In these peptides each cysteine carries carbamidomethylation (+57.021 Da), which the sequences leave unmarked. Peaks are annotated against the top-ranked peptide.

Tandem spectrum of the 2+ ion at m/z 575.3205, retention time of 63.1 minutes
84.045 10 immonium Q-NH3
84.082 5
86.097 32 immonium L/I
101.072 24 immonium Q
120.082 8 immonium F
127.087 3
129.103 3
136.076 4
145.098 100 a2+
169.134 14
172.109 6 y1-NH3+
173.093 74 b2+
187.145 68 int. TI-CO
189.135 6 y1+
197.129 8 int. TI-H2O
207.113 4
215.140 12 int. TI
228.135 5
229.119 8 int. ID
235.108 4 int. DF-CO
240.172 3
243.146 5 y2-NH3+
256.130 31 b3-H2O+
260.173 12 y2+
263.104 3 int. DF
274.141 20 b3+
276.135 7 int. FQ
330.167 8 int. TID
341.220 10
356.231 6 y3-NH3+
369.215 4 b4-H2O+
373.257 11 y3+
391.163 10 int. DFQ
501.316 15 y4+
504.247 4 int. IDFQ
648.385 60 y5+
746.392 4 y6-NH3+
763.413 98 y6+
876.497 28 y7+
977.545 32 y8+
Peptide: TATIDFQLAR(me)
P(correct): 90%
Modifications: methylation on R10
Molecular formula: C51H84N14O16
Precursor mass error: +6.5 ppm
Matched intensity: 93%
Cleavages seen: 8 of 9

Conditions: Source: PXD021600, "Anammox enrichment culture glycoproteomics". The study's record names Candidatus Kuenenia stuttgartensis and Candidatus Brocadia sapporoensis. Conditions of this sample: material: enrichment culture biomass. Cleaved with trypsin. Mass spectrometer: Q Exactive. Fragmentation method: HCD.